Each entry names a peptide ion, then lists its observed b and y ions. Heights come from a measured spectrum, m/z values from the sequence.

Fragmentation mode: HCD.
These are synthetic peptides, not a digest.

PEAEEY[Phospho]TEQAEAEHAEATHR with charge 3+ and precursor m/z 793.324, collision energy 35
BEGIN PEAKS
[1221.5607, 54] = y11+
[1150.5236, 50] = y10+
[1021.4810, 78] = y9+
[950.4438, 50] = y8+
[821.4012, 78] = y7+
[790.3584, 18] = y14++
[739.8346, 20] = y13++
[684.3423, 96] = y6+
[613.3052, 49] = y5+
[511.2441, 15] = y9++
[484.2627, 43] = y4+
[427.1823, 19] = b4+
[413.2256, 15] = y3+
[411.2043, 22] = y7++
[298.1397, 65] = b3+
[227.1026, 100] = b2+
[175.1190, 62] = y1+
END PEAKS

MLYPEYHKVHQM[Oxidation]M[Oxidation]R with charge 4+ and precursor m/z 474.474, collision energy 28
BEGIN PEAKS
[833.3757, 2] = y6+
[744.3477, 46] = y11++
[734.3073, 2] = y5+
[713.8505, 1] = b11++
[695.8214, 14] = y10++
[631.3000, 14] = y9++
[597.2484, 2] = y4+
[588.6167, 3] = y13+++
[550.9221, 55] = y12+++
[549.7684, 6] = y8++
[496.5676, 100] = y11+++
[481.2390, 3] = y7++
[421.2025, 3] = y9+++
[417.1915, 1] = y6++
[408.1952, 1] = b3+
[367.6573, 2] = y5++
[366.8480, 2] = y8+++
[245.1318, 13] = b2+
END PEAKS

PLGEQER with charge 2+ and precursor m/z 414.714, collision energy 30
BEGIN PEAKS
[731.3682, 63] = y6+
[618.2842, 100] = y5+
[561.2627, 4] = y4+
[432.2201, 6] = y3+
[304.1616, 2] = y2+
[268.1656, 2] = b3+
[211.1441, 9] = b2+
[175.1190, 12] = y1+
END PEAKS

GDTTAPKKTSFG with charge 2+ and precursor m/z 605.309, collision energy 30
BEGIN PEAKS
[987.5106, 5] = b10+
[936.5149, 12] = y9+
[900.4785, 6] = b9+
[835.4672, 29] = y8+
[799.4308, 7] = b8+
[764.4301, 100] = y7+
[667.3774, 5] = y6+
[576.7984, 8] = y11++
[567.7931, 7] = b11++
[539.2824, 14] = y5+
[519.2849, 58] = y10++
[494.2589, 4] = b10++
[468.7611, 17] = y9++
[446.1881, 10] = b5+
[418.2372, 12] = y8++
[382.7187, 11] = y7++
[375.1510, 7] = b4+
[310.1397, 3] = y3+
[274.1034, 15] = b3+
[223.1077, 18] = y2+
[173.0557, 6] = b2+
END PEAKS

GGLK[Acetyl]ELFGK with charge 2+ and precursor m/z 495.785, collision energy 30
BEGIN PEAKS
[787.4349, 10] = b7+
[763.4349, 100] = y6+
[640.3665, 22] = b6+
[593.3293, 37] = y5+
[527.2824, 23] = b5+
[464.2867, 46] = y4+
[398.2398, 14] = b4+
[351.2027, 89] = y3+
[228.1343, 48] = b3+
[204.1343, 98] = y2+
[147.1128, 36] = y1+
END PEAKS

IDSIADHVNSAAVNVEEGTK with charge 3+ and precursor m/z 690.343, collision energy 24
BEGIN PEAKS
[1407.6863, 2] = b14+
[1317.6644, 2] = y13+
[1293.6433, 4] = b13+
[1218.5961, 5] = y12+
[1194.5750, 26] = b12+
[1123.5378, 9] = b11+
[1104.5531, 5] = y11+
[1052.5007, 4] = b10+
[1017.5211, 6] = y10+
[978.4689, 57] = y19++
[965.4687, 4] = b9+
[961.9581, 2] = b19++
[946.4840, 38] = y9+
[920.9554, 100] = y18++
[877.4394, 20] = y17++
[875.4469, 38] = y8+
[851.4258, 5] = b8+
[820.8973, 36] = y16++
[785.3788, 7] = y15++
[776.3785, 87] = y7+
[753.8810, 5] = b15++
[752.3574, 2] = b7+
[727.8654, 6] = y14++
[704.3468, 7] = b14++
[662.3356, 27] = y6+
[647.3253, 8] = b13++
[615.2985, 1] = b6+
[597.7911, 24] = b12++
[563.2672, 32] = y5+
[562.2725, 14] = b11++
[552.7802, 1] = y11++
[526.7540, 11] = b10++
[500.2715, 1] = b5+
[483.2380, 5] = b9++
[473.7456, 4] = y9++
[438.2271, 11] = y8++
[434.2245, 9] = y4+
[429.2344, 3] = b4+
[388.6929, 5] = y7++
[331.6714, 1] = y6++
[316.1503, 12] = b3+
[305.1819, 8] = y3+
[248.1605, 2] = y2+
[229.1183, 45] = b2+
[147.1128, 5] = y1+
END PEAKS

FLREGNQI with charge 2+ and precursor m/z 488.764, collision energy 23
BEGIN PEAKS
[845.4265, 82] = b7+
[717.3679, 80] = b6+
[716.3686, 49] = y6+
[603.3250, 7] = b5+
[546.3035, 7] = b4+
[423.2169, 100] = b7++
[417.2609, 16] = b3+
[359.1876, 20] = b6++
[261.1598, 21] = b2+
[260.1605, 12] = y2+
[132.1019, 47] = y1+
END PEAKS

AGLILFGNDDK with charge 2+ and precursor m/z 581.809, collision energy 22
BEGIN PEAKS
[1091.5731, 1] = y10+
[1034.5516, 1] = y9+
[921.4677, 29] = y8+
[901.4778, 4] = b9+
[808.3835, 100] = y7+
[695.2995, 88] = y6+
[672.4079, 2] = b7+
[615.3865, 15] = b6+
[548.2311, 44] = y5+
[546.2902, 1] = y10++
[517.7795, 7] = y9++
[491.2096, 4] = y4+
[468.3181, 29] = b5+
[461.2375, 8] = y8++
[377.1667, 2] = y3+
[355.2340, 49] = b4+
[262.1397, 3] = y2+
[242.1499, 48] = b3+
[147.1128, 1] = y1+
END PEAKS

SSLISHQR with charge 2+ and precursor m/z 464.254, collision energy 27
BEGIN PEAKS
[753.4366, 19] = y6+
[640.3525, 65] = y5+
[527.2685, 100] = y4+
[440.2365, 19] = y3+
[420.7379, 19] = y7++
[401.2395, 4] = b4+
[377.2219, 38] = y6++
[320.6799, 19] = y5++
[303.1775, 10] = y2+
[288.1554, 29] = b3+
[264.1379, 8] = y4++
[175.1190, 8] = y1+
[175.0713, 13] = b2+
END PEAKS

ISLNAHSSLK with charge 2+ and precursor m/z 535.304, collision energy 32
BEGIN PEAKS
[956.5160, 79] = y9+
[923.4945, 4] = b9+
[869.4839, 55] = y8+
[810.4105, 9] = b8+
[756.3999, 75] = y7+
[723.3784, 7] = b7+
[642.3569, 35] = y6+
[636.3464, 4] = b6+
[571.3198, 31] = y5+
[499.2875, 3] = b5+
[478.7616, 100] = y9++
[435.2456, 49] = y8++
[434.2609, 22] = y4+
[428.2504, 2] = b4+
[378.7036, 16] = y7++
[347.2289, 8] = y3+
[321.6821, 2] = y6++
[314.2074, 1] = b3+
[260.1969, 4] = y2+
[201.1234, 44] = b2+
[147.1128, 21] = y1+
END PEAKS

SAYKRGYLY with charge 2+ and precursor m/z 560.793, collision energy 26
BEGIN PEAKS
[962.5094, 48] = y7+
[939.5047, 25] = b8+
[826.4206, 27] = b7+
[799.4461, 35] = y6+
[671.3511, 19] = y5+
[663.3573, 2] = b6+
[606.3358, 7] = b5+
[517.2769, 20] = y8++
[481.7584, 72] = y7++
[470.2560, 100] = b8++
[413.7140, 11] = b7++
[400.2267, 5] = y6++
[322.1397, 7] = b3+
[295.1652, 20] = y2+
[182.0812, 28] = y1+
[159.0764, 30] = b2+
END PEAKS